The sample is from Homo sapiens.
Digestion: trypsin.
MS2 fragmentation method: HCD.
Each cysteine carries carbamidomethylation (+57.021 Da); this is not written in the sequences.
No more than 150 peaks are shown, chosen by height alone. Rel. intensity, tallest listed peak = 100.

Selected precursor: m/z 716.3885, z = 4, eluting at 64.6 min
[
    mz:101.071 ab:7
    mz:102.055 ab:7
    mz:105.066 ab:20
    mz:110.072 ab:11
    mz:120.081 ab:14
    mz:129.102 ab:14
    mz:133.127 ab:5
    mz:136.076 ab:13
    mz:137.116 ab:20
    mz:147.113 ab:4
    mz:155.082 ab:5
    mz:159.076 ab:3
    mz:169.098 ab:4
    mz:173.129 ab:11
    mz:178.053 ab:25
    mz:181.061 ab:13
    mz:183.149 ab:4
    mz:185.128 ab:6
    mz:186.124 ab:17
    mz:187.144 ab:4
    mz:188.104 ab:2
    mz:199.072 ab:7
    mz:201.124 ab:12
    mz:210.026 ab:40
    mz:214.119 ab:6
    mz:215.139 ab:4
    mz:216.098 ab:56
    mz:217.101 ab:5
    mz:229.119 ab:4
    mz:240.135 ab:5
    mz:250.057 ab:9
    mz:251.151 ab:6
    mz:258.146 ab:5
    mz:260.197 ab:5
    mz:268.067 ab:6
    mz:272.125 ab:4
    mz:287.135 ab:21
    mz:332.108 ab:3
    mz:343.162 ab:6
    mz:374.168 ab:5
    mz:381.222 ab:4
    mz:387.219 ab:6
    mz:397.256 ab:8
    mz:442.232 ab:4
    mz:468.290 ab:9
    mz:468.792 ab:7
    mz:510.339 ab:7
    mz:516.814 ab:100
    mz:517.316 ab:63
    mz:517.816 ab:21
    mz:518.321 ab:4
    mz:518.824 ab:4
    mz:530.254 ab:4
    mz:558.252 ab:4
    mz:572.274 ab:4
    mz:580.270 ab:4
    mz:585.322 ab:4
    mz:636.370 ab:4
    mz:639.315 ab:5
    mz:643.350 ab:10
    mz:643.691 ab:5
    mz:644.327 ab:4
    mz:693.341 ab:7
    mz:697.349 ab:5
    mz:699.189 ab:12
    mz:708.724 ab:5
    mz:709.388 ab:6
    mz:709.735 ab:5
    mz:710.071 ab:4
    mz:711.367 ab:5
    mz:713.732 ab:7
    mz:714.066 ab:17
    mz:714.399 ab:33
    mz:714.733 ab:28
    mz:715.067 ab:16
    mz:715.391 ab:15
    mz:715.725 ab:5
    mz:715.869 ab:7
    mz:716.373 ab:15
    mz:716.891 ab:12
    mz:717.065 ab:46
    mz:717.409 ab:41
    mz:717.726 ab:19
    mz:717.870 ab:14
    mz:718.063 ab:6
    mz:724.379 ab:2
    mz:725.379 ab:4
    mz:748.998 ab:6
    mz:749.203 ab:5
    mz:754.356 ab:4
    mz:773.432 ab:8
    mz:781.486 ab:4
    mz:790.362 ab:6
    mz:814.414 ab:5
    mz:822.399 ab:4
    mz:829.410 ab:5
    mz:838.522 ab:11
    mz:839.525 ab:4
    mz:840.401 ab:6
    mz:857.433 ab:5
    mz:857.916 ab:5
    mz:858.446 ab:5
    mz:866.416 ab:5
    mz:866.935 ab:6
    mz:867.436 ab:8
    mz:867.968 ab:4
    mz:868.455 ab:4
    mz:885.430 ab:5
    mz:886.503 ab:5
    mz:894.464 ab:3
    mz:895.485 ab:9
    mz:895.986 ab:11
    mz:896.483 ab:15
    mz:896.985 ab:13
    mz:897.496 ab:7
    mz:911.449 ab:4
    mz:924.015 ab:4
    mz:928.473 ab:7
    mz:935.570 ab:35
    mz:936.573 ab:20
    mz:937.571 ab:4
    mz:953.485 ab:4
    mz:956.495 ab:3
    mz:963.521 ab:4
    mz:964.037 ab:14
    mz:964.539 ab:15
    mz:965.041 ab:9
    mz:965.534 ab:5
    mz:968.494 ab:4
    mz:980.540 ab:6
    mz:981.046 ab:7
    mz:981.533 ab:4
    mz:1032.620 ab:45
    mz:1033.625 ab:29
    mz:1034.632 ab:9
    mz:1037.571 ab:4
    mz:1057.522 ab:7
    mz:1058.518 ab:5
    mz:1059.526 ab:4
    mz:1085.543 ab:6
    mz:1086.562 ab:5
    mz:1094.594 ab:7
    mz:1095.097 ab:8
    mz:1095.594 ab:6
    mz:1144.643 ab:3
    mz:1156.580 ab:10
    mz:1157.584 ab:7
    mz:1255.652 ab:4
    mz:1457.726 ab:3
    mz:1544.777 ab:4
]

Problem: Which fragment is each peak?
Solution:
516.814,y10++
517.316,y10++ 13C
216.098,b2
1032.620,y10
935.570,y9
1033.625,y10 13C
517.816,y10++ 13C2
287.135,b3
936.573,y9 13C
129.102,y1-H2O
838.522,y8
110.072,H immonium
1034.632,y10 13C2
468.290,y9++
1095.097,y20++ 13C
397.256,y3
101.071,Q immonium
199.072,b2-NH3
468.792,y9++ 13C
510.339,y4
981.046,y18++ 13C
1094.594,y20++
102.055,E immonium
790.362,b8
1095.594,y20++ 13C2
343.162,int. DIN
980.540,y18++
857.433,b16-H2O++
866.416,b16++
885.430,b9-H2O
217.101,b2 13C
260.197,y2
857.916,b16-NH3++
374.168,b4
868.455,b25+++
147.113,y1
937.571,y9 13C2
442.232,int. VDIN
518.321,y10++ 13C3
558.252,b6-H2O
839.525,y8 13C
781.486,y7
188.104,a2

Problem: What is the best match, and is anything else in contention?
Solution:
1) SQASTTVDINTQVEKEVPPGSAIIHIK, very strong

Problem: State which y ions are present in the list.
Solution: y1, y2, y3, y4, y7, y8, y9, y10, y18 and y20.